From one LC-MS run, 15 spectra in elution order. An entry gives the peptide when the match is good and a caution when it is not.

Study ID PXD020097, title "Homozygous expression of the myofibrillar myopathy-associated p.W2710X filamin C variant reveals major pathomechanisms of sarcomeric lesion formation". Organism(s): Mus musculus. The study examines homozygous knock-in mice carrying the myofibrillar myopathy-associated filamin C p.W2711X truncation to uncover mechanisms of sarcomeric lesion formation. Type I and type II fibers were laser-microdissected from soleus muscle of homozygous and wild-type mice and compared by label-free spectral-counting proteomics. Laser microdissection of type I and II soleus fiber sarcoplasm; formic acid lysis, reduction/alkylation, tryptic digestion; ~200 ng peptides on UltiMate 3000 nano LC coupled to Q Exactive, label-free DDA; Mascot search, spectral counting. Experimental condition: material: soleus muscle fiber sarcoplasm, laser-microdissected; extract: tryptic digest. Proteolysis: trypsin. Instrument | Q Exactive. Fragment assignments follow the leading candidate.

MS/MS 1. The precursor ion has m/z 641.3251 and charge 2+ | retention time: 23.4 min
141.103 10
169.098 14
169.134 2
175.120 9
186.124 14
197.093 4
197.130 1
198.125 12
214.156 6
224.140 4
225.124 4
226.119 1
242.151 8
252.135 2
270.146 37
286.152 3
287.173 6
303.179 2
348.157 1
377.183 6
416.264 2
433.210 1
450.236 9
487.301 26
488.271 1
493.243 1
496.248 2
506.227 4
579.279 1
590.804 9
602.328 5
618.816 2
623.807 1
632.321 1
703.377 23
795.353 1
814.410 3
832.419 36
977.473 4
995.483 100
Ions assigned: 995.483 [y8]; 270.146 [b2-17]; 832.419 [y7]; 487.301 [y4]; 703.377 [y6]; 590.804 [y9^2]; 450.236 [b3]; 175.120 [y1]; 242.151 [IQ internal]; 287.173 [b2]; 214.156 [IQ-28 internal]; 602.328 [y5]; 977.473 [y8-18]; 814.410 [y7-18]; 286.152 [y2-17]; 416.264 [y3]; 303.179 [y2]; 795.353 [b6]; 632.321 [p-18^2]; 433.210 [b3-17]; 579.279 [b4]
Peptide call: TK[Carbamidomethyl]YETDAIQR
Confidence: possible, 60%
Other possibilities: [Carbamidomethyl]-TKYETDAIQR, unlikely, 10%
Measured neutral mass: 1280.636 Da

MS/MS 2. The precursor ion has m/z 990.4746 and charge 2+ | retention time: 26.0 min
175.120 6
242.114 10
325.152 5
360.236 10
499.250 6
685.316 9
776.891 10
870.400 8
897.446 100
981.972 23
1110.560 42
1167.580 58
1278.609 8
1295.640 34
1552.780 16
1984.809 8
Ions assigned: 897.446 [y19^2]; 1167.580 [y12]; 1110.560 [y11]; 1295.640 [y13]; 981.972 [p-17^2]; 1552.780 [y16]; 360.236 [y3]; 776.891 [y16^2]; 242.114 [P[Oxidation]GA internal]; 685.316 [b8]; 1278.609 [y13-17]; 870.400 [b10]; 175.120 [y1]; 499.250 [P[Oxidation]GATGV internal]; 325.152 [GPP[Oxidation]G internal]
Peptide call: GEP[Oxidation]GATGVQGPP[Oxidation]GPAGEEGKR
Confidence: unlikely, 35%
Measured neutral mass: 1978.935 Da

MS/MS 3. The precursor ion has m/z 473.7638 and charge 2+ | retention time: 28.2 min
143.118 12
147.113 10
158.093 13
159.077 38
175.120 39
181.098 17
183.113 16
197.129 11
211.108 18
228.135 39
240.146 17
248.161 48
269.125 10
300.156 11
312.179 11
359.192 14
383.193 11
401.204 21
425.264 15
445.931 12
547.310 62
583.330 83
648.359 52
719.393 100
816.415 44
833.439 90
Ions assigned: 719.393 [y6]; 833.439 [y7]; 547.310 [y4]; 648.359 [y5]; 248.161 [y2]; 816.415 [y7-17]; 228.135 [b2]; 401.204 [TLE[Carbamidomethyl] internal]; 211.108 [b2-17]; 383.193 [b4-17]; 300.156 [LE[Carbamidomethyl] internal]; 147.113 [y1]
Peptide call: INATLE[Carbamidomethyl]TK
Confidence: possible, 50%
Measured neutral mass: 945.513 Da

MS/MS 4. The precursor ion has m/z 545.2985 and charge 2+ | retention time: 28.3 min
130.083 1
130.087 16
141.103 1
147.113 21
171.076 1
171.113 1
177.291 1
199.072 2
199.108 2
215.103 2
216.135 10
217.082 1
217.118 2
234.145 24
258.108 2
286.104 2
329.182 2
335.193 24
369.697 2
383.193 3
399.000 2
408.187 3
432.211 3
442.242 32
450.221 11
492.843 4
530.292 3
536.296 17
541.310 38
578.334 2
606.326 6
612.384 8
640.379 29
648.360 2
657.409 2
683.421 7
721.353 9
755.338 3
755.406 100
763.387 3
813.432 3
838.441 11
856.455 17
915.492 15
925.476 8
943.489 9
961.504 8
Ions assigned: 755.406 [b6]; 541.310 [b4]; 442.242 [b3]; 640.379 [b5]; 234.145 [y2]; 335.193 [y3]; 147.113 [y1]; 856.455 [b7]; 536.296 [p-18^2]; 130.087 [y1-17]; 915.492 [a8]; 450.221 [y4]; 838.441 [b7-18]; 216.135 [y2-18]; 943.489 [b8]; 612.384 [a5]; 925.476 [b8-18]; 432.211 [y4-18]; 763.387 [y7]; 215.103 [DV internal]; 648.360 [y6]; 199.072 [DT-18 internal]; 217.118 [y2-17]; 369.697 [b6-17^2]; 217.082 [DT internal]
Peptide call: [Carbamidomethyl]-RLDVVDTSK
Confidence: likely, 70%
Measured neutral mass: 1088.582 Da

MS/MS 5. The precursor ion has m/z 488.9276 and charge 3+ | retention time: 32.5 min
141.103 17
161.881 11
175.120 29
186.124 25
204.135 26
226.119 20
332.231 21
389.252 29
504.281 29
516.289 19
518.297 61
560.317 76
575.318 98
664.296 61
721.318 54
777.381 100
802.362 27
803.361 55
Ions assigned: 777.381 [b7]; 575.318 [y5]; 664.296 [b6]; 504.281 [y4]; 389.252 [y3]; 204.135 [y1]; 186.124 [y1-18]; 332.231 [y2]
Peptide call: ASDKFDIIADGKK[Carbamidomethyl]
Confidence: unlikely, 35%
Other possibilities: ASDKFDIIADGK[Carbamidomethyl]K, unlikely, 35%; ASDKFDIIAD[Carbamidomethyl]GKK, unlikely, 5%
Measured neutral mass: 1463.761 Da

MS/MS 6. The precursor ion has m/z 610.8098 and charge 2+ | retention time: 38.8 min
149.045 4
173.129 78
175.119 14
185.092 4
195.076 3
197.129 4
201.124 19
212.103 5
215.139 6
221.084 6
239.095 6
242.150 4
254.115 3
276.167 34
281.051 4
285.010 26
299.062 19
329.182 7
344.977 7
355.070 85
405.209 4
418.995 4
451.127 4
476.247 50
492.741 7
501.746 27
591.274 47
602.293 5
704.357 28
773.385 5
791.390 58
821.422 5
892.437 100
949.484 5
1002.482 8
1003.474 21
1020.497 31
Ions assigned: 892.437 [y8]; 173.129 [a2]; 791.390 [y7]; 476.247 [y4]; 591.274 [y5]; 276.167 [y2]; 1020.497 [y9]; 704.357 [y6]; 501.746 [y9-18^2]; 1003.474 [y9-17]; 201.124 [b2]; 175.119 [y1]; 1002.482 [y9-18]; 329.182 [b3]; 773.385 [y7-18]; 602.293 [p-17^2]; 405.209 [y3]; 242.150 [LQ internal]
Peptide call: SLQTSLDAETR
Confidence: confident, 99%
Calculated monoisotopic mass: 1219.6044 Da | Error: +0.5 ppm | Intensity explained: 72% | Measured neutral mass: 1219.605 Da | Cleavage: one end was not made by the enzyme

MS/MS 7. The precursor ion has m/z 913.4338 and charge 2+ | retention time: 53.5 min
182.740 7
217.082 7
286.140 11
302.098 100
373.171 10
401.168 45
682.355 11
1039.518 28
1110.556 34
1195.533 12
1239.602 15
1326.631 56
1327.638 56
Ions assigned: 302.098 [b3]; 1327.638 [y11 isotope]; 1326.631 [y11]; 401.168 [b4]; 1110.556 [y9]; 1039.518 [y8]; 1239.602 [y10]; 286.140 [GEV internal]; 682.355 [y5]; 373.171 [a4]; 217.082 [SE internal]
Peptide call: DGEVVSEATQQQH[Carbamidomethyl]EVL
Confidence: unlikely, 30%
Other possibilities: DGEVVSEATQQQHE[Carbamidomethyl]VL, unlikely, 5%
Measured neutral mass: 1824.853 Da

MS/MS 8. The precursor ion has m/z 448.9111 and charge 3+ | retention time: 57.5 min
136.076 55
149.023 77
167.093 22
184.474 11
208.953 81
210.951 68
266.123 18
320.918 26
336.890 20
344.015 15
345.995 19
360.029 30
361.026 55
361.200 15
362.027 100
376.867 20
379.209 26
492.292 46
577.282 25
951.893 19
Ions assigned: 136.076 [imm(Y)]; 492.292 [b4]; 379.209 [b3]; 577.282 [y5]; 167.093 [a1]; 266.123 [b2]; 361.200 [b3-18]
Peptide call: [Carbamidomethyl]-HALIIYDDLSK
Confidence: unlikely, 20%
Other possibilities: H[Carbamidomethyl]ALIIYDDLSK, unlikely, 15%
Measured neutral mass: 1343.711 Da

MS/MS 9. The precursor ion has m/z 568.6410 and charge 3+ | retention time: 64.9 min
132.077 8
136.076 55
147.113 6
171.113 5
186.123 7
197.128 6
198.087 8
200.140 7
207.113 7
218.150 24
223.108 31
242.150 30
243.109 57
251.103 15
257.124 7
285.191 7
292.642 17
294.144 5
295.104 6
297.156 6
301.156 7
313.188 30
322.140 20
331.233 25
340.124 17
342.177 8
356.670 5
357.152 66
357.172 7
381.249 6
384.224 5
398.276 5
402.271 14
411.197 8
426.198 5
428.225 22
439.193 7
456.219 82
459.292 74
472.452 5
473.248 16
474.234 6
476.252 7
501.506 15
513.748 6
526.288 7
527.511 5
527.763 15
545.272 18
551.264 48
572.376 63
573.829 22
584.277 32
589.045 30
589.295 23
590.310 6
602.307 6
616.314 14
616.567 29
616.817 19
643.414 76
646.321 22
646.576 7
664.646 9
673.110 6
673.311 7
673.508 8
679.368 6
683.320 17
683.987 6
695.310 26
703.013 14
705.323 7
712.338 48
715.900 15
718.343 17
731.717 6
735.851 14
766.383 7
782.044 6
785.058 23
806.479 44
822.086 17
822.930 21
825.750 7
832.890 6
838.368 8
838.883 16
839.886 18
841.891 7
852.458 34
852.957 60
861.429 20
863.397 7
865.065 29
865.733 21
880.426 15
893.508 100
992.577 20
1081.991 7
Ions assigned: 893.508 [y9]; 456.219 [b4]; 643.414 [y7]; 459.292 [y5]; 357.152 [b3]; 572.376 [y6]; 852.957 [p^2 isotope]; 243.109 [b2]; 136.076 [imm(Y)]; 712.338 [b6]; 806.479 [y8]; 852.458 [p^2]; 584.277 [b5]; 223.108 [SY-28 internal]; 242.150 [AIG internal]; 313.188 [AIGA internal]; 695.310 [b6-17]; 331.233 [y3]; 218.150 [y2]; 428.225 [a4]; 322.140 [SYA internal]; 992.577 [y10]; 340.124 [b3-17]; 251.103 [SY internal]; 880.426 [b8-18]; 402.271 [y4]; 342.177 [QNV internal]; 257.124 [QQ internal]; 439.193 [b4-17]; 200.140 [y2-18]; 147.113 [y1]; 171.113 [IG internal]
Peptide call: [Carbamidomethyl]-GQNVQQVSYAIGALAK
Confidence: likely, 70%
Measured neutral mass: 1702.901 Da

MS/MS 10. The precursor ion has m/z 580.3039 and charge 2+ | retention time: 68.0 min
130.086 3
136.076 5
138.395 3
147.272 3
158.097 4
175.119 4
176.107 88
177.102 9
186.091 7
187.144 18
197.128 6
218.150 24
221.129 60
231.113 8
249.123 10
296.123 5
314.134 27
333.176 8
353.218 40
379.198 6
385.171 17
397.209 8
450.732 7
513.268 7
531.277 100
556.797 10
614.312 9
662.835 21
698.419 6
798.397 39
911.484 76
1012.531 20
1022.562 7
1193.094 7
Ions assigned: 531.277 [y5]; 911.484 [y9]; 221.129 [a2]; 798.397 [y8]; 314.134 [PTD internal]; 218.150 [y2]; 1012.531 [y10]; 385.171 [PTDA internal]; 249.123 [b2]; 231.113 [b2-18]; 333.176 [y3]; 513.268 [y5-18]; 296.123 [PTD-18 internal]; 130.086 [y1-17]
Peptide call: FTIN[Ammonia-loss]GLPTDAK
Confidence: likely, 70%
Measured neutral mass: 1158.593 Da

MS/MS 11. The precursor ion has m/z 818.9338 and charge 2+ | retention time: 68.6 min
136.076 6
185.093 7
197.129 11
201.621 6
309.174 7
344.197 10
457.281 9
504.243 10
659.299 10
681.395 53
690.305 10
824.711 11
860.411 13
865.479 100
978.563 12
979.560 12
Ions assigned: 865.479 [y8]; 681.395 [y6]; 979.560 [y9 isotope]; 978.563 [y9]; 197.129 [PV internal]; 659.299 [b6]; 344.197 [PVF internal]; 457.281 [PVFL internal]; 185.093 [PS internal]
Peptide call: AEDPVFLPSPPSK[Formyl]PK
Confidence: unlikely, 30%
Other possibilities: AEDPVFLPSPPSKPK[Formyl], unlikely, 10%
Measured neutral mass: 1635.853 Da

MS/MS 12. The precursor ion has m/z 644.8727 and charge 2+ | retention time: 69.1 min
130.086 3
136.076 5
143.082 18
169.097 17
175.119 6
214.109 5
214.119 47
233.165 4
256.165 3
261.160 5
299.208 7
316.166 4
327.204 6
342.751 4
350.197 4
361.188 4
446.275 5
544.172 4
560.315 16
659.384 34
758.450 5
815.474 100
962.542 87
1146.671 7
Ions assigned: 815.474 [y8]; 962.542 [y9]; 214.119 [b3]; 659.384 [y6]; 143.082 [b2]; 560.315 [y5]; 299.208 [a4]; 1146.671 [y11]; 175.119 [y1]; 327.204 [b4]; 758.450 [y7]; 261.160 [LF internal]; 446.275 [y4]; 233.165 [LF-28 internal]; 256.165 [AAL internal]
Peptide call: AAALFGVVNTVAR
Confidence: likely, 75%
Measured neutral mass: 1287.731 Da

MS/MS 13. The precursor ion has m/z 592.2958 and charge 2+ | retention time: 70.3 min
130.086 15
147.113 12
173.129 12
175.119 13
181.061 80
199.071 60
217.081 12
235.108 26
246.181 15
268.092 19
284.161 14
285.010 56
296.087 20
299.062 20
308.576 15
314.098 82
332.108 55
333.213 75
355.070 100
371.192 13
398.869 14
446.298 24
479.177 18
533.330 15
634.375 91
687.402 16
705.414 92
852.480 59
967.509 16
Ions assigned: 705.414 [y7]; 634.375 [y6]; 314.098 [b3-18]; 333.213 [y3]; 199.071 [b2-18]; 852.480 [y8]; 332.108 [b3]; 446.298 [y4]; 479.177 [b4]; 687.402 [y7-18]; 967.509 [y9]; 533.330 [y5]; 130.086 [y1-17]; 246.181 [y2]; 217.081 [b2]; 147.113 [y1]
Peptide call: [Formyl]-STDFATSLSVK
Confidence: probable, 90%
Calculated monoisotopic mass: 1182.5768 Da | Error: +0.2 ppm | Intensity explained: 62% | Measured neutral mass: 1182.577 Da

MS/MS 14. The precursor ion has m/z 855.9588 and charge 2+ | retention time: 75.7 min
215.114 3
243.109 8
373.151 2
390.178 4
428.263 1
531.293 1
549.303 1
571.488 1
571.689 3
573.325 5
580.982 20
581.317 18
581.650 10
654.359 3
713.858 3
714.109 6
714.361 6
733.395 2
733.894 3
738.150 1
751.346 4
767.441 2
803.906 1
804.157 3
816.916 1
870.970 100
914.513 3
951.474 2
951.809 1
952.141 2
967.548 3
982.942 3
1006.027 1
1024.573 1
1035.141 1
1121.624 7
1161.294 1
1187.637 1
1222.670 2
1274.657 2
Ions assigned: 243.109 [b2]; 1121.624 [y11]; 573.325 [y5]; 390.178 [b3]; 215.114 [a2]; 967.548 [y9]; 1222.670 [y12]; 373.151 [b3-17]; 1024.573 [y10]
Peptide call: [Carbamidomethyl]-NAFVTPGPPSIPEVTK
Confidence: possible, 40%
Measured neutral mass: 1709.903 Da

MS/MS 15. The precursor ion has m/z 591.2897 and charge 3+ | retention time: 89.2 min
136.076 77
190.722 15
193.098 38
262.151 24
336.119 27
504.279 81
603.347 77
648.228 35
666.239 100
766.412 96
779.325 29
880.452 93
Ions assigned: 666.239 [b6]; 766.412 [y6]; 880.452 [y7]; 504.279 [y4]; 603.347 [y5]; 136.076 [imm(Y)]; 193.098 [a1]; 648.228 [b6-18]; 779.325 [b7]; 336.119 [b2]; 262.151 [y2]
Peptide call: [Carbamidomethyl]-YDGGSEIINYVLESR
Confidence: likely, 70%
Measured neutral mass: 1770.847 Da